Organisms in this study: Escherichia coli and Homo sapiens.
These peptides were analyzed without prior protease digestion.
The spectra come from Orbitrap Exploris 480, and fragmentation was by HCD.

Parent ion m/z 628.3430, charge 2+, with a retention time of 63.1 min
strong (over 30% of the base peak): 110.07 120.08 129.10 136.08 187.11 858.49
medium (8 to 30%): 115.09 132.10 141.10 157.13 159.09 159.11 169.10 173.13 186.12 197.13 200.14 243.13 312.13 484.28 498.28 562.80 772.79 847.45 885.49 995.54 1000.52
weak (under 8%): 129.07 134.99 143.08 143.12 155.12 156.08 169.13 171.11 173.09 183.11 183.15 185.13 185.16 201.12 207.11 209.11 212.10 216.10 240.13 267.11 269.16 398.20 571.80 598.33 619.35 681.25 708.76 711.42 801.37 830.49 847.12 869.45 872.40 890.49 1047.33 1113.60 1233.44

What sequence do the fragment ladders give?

Neutral precursor mass: 1254.671 Da, from m/z 628.3430 at charge 2+.

Series: y; read from: C-terminus; start: water plus a proton (19.018):
y1 132.10: +113.08 = L/I
y3 398.20: +266.10 = possibly E + H
y(n) 885.49: +487.29 = a gap, left open
y(n) 1000.52: +115.03 = D
y(n) 1113.60: +113.08 = L/I
From the last y ion up to MH+: 142.08 = a mass that would fit A + A

Here is the b series, read from the N-terminus and starting from a proton (1.007):
b2 143.08: +142.07 = a mass that would fit A + A
b(n) 598.33: +455.25 = a gap, left open
b(n) 711.42: +113.09 = L/I
b(n) 858.49: +147.07 = F
b(n) 995.54: +137.05 = H
What is left from the last b ion to MH+ less water: 242.13 = possibly E + L/I, or K + N

Across the two ladders, b 598.33 to the complement of y 885.49: 227.13 = possibly A + R, or L/I + N, or Q + V
Across the two ladders, b 995.54 to the complement of y 132.10: 129.05 = E

The steps fix <gap 142.07>LD<gap 227.13>LFHEL, where a mass stands for residues that they leave open. Read L as L or I.

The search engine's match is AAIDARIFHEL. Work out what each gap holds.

Gap 142.07 -> AA (142.074)
Gap 227.13 -> AR (227.138)
Whole peptide: calculated 1254.672 Da, measured 1254.671.

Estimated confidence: 0.99
Peaks accounted for: H immonium (110.07) | a(2) (115.09) | F immonium (120.08) | y(1) (132.10) | b(2) (143.08) | y(2)-H2O (243.13) | y(3) (398.20) | b(9)²⁺ (498.28) | b(10)²⁺ (562.80) | b(6) (598.33) | precursor-H2O²⁺ (619.35) | b(7) (711.42) | a(8) (830.49) | b(8) (858.49) | y(7) (885.49) | b(9) (995.54) | y(8) (1000.52) | y(9) (1113.60)